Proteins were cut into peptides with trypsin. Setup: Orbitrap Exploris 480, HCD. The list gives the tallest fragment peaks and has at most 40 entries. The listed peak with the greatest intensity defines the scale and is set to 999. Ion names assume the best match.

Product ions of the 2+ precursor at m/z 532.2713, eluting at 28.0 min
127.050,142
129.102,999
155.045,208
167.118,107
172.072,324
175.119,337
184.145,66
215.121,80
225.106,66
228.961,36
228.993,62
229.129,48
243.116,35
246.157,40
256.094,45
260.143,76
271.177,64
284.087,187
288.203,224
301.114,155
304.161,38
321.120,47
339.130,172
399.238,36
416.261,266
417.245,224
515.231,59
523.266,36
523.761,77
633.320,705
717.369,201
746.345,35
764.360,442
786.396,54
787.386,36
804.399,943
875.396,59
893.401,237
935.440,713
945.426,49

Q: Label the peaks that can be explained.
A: y1 at 175.119, y2-17 at 229.129, b2-17 at 243.116, y2 at 246.157, b2 at 260.143, y4-17 at 399.238, y4 at 416.261, prec-18^2+ at 523.266, prec-17^2+ at 523.761, y6 at 717.369, y7-18 at 786.396, y7 at 804.399, y8 at 935.440

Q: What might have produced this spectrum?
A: KMSWDAVAR, probability 0.99

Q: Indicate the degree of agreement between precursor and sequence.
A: Calculated m/z 532.2713 implies an error of 0.0 ppm.

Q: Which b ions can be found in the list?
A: b2.

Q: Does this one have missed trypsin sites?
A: Yes: after K1 (1 in all).

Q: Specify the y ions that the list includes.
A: y1, y2, y4, y6, y7 and y8.